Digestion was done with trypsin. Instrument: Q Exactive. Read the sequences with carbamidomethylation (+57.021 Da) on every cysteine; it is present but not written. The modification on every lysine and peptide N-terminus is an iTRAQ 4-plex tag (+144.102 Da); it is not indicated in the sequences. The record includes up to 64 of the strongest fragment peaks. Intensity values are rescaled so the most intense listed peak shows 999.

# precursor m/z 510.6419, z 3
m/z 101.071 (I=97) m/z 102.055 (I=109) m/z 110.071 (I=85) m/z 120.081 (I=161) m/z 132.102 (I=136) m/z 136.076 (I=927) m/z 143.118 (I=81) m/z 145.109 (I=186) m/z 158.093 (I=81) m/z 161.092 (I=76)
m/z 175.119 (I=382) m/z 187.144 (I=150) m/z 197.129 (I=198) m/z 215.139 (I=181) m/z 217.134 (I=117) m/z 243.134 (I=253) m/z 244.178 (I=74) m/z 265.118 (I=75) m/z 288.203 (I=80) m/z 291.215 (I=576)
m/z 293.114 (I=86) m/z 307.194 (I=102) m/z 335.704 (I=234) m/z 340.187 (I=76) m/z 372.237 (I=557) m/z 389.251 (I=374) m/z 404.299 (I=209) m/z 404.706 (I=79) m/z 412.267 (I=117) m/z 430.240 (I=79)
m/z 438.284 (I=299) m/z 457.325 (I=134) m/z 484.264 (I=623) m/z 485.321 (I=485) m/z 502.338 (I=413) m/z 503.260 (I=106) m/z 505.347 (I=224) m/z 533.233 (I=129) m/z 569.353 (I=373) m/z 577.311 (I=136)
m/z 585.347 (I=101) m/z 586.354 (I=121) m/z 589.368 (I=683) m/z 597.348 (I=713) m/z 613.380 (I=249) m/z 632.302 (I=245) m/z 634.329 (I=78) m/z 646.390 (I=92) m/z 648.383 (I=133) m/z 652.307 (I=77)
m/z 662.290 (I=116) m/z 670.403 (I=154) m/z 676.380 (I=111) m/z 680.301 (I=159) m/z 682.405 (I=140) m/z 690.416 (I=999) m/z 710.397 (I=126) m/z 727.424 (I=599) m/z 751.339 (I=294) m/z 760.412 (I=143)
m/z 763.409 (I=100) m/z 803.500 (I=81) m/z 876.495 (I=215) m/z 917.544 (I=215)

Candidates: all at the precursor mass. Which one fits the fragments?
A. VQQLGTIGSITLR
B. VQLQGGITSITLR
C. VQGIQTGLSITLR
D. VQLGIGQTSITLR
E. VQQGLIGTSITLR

B. A count of matched b and y ions gives 11 for A, 14 for B, 8 for C, 9 for D and 9 for E.

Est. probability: 0.99
Labelled peaks: 175.12 -> y1 | 288.20 -> y2 | 389.25 -> y3 | 502.34 -> y4 | 589.37 -> y5 | 690.42 -> y6 | 803.50 -> y7 | 917.54 -> y9 | 244.18 -> b1 | 372.24 -> b2 | 485.32 -> b3 | 613.38 -> b4 | 670.40 -> b5 | 727.42 -> b6 | 158.09 -> y1-NH3 | 710.40 -> b6-NH3 | 457.33 -> a3 | 101.07 -> imm. Q | 145.11 -> whole tag